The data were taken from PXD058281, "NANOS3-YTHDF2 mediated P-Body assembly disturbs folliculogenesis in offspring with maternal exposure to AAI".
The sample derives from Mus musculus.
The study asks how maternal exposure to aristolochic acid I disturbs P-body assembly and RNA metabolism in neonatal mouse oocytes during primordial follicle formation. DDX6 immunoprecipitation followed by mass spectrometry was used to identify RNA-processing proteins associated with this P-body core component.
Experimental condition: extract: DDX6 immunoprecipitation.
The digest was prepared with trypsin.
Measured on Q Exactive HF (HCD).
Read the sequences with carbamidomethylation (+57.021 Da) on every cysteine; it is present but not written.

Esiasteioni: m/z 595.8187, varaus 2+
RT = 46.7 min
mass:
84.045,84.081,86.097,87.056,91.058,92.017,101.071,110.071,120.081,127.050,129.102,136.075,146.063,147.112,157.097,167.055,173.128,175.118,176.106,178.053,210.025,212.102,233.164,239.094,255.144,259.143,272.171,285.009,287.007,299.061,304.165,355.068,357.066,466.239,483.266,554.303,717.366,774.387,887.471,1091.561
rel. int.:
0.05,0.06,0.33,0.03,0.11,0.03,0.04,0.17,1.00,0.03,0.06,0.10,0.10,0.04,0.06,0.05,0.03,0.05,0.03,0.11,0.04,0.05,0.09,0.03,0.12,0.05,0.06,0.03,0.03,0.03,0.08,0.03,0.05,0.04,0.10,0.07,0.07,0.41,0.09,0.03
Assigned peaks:
ion	m/z
y_1	175.118
y_2	272.171
y_4	483.266
y_5	554.303
y_6	717.366
y_7	774.387
y_8	887.471
y_10	1091.561
b_2	157.097
b_3	304.165
y_2-NH3	255.144
y_4-NH3	466.239
a_2	129.102
int(PN)	212.102
imm. L/I	86.097
imm. N	87.056
imm. F	120.081
imm. Y	136.075
First choice: VGFIGYAPNPR - confident
PTMs: none
Chemical formula: C56H83N15O14
Theoretical neutral mass: 1189.6244 Da
Precursor error: -1.3 ppm
Matched intensity: 69%
Backbone bonds with an ion: 9 of 10
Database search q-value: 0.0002
Species: Mus musculus
Order not fixed by the main ion series: P8-N9